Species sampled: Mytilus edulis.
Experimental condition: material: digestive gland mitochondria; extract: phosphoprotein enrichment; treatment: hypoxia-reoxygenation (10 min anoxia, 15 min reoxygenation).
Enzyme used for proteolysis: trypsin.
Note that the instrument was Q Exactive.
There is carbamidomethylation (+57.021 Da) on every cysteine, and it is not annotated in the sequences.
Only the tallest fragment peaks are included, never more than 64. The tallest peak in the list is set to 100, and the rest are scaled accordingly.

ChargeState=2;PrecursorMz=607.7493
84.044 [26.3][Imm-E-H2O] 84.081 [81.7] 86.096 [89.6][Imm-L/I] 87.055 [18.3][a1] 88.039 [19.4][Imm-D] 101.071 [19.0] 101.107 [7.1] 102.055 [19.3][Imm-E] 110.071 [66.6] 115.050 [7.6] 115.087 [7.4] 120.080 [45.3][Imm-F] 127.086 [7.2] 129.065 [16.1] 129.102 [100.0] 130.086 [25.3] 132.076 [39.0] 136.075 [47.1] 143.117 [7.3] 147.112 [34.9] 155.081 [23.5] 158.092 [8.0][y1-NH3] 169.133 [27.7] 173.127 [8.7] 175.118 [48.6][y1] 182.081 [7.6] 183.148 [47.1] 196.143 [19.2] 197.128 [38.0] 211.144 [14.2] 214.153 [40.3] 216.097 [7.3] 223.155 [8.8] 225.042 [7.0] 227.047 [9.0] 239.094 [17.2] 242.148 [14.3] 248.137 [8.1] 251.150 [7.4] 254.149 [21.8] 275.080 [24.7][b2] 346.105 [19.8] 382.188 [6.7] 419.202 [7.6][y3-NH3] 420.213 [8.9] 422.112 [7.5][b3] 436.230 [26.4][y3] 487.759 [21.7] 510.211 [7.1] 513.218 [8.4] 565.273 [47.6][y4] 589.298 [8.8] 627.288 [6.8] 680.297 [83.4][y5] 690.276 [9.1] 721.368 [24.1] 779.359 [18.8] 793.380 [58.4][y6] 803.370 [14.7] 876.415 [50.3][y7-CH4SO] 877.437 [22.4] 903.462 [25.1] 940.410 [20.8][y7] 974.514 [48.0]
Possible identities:
* NCM(ox)LDENFR (99%)
Chemical formula: C48H75N15O18S2; Precursor mass error: -1.3 ppm; Matched intensity: 37%; Cleavages seen: 6 of 8; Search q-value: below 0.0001; Order not shown by the fragments: N1-C2, N7-F8